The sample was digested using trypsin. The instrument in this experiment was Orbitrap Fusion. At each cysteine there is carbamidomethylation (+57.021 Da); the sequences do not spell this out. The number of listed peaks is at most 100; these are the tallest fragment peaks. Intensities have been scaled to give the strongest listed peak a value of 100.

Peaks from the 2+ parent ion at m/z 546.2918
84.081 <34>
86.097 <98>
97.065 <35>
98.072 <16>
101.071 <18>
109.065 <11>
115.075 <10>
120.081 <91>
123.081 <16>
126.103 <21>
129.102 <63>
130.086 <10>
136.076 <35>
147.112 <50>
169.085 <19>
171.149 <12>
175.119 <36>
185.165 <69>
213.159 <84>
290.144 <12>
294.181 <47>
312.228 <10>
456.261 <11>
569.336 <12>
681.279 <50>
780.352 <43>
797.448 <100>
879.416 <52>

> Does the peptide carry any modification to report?
No.

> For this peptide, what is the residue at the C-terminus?
Arginine, symbol R.

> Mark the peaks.
ion	m/z
y1 +R	175.119
y2 +D	290.144
y5 +FED	681.279
y6 +V	780.352
y7 +V	879.416
b2 +VL	213.159
b3 +V	312.228
a2	185.165
L/I immonium	86.097
F immonium	120.081

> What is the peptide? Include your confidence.
VLVVFEDDR (0.99)